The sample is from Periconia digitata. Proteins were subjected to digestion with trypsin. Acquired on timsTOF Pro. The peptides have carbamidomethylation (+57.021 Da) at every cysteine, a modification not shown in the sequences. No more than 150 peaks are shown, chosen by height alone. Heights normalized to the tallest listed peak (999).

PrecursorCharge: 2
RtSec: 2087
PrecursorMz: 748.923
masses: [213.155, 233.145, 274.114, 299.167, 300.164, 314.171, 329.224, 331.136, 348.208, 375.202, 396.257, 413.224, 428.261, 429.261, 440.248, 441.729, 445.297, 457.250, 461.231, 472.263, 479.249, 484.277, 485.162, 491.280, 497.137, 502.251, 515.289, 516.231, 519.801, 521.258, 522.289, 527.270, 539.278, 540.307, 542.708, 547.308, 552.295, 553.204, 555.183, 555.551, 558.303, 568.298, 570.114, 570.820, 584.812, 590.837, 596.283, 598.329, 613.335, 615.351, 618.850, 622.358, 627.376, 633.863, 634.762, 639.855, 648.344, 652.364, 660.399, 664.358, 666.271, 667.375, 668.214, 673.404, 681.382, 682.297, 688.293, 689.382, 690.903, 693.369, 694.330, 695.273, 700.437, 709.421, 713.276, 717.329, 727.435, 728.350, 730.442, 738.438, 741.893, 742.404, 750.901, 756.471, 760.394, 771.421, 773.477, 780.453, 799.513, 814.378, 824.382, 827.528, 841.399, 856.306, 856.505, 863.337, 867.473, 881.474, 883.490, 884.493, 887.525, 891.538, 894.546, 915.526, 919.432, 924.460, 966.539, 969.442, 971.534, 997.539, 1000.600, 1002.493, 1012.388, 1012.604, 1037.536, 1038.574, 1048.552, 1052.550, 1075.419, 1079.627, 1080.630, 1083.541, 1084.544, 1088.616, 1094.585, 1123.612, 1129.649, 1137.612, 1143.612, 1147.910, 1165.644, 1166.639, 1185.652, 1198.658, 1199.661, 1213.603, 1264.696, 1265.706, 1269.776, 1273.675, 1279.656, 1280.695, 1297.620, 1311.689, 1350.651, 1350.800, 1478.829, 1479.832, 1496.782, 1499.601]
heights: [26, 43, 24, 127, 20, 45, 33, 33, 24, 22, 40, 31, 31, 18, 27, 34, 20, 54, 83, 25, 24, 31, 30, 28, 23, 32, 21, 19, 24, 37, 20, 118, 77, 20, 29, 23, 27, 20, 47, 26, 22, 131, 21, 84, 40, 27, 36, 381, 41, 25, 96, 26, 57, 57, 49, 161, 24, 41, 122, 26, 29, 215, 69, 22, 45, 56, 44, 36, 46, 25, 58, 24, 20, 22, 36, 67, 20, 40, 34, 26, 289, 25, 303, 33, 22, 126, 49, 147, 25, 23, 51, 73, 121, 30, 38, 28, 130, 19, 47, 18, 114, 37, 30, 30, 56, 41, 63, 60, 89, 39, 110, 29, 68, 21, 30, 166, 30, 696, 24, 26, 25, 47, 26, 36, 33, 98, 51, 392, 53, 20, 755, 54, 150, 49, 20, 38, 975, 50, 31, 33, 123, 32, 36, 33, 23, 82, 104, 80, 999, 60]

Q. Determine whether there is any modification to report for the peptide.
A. No, there is none to report.

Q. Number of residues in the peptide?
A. The peptide has 13 residues.

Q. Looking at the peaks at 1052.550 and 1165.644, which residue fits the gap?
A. Spacing 113.094 -> leucine or isoleucine (L/I), residue mass 113.084.

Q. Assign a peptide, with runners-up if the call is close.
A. LGQWLKPNDIVIT
Posterior probability: 95%
Next best: n/a

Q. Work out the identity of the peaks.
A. y2 233.145 | y4 445.297 | y7 771.421 | y9 1012.604 | y10 1198.658 | b3 299.167 | b5 598.329 | b9 1052.550 | b10 1165.644 | b11 1264.696 | b12 2+ 689.382 | y10-H2O 2+ 590.837 | int(WLK) 428.261 | int(PNDIV) 539.278 | int(PNDIVI) 652.364 | int(WLK) isotope 429.261 | b10 isotope 1166.639 | y10 isotope 1199.661 | b11 isotope 1265.706

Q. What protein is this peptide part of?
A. Pyruvate decarboxylase (PDIGIT_LOCUS8653, A0A9W4XKR9), residues 391 to 403; the same sequence is also encoded elsewhere (other genes: 1).

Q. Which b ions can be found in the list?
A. b3, b5, b9, b10, b11 and b12.

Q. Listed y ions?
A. y2, y4, y7, y9 and y10.

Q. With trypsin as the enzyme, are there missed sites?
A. Count: 0.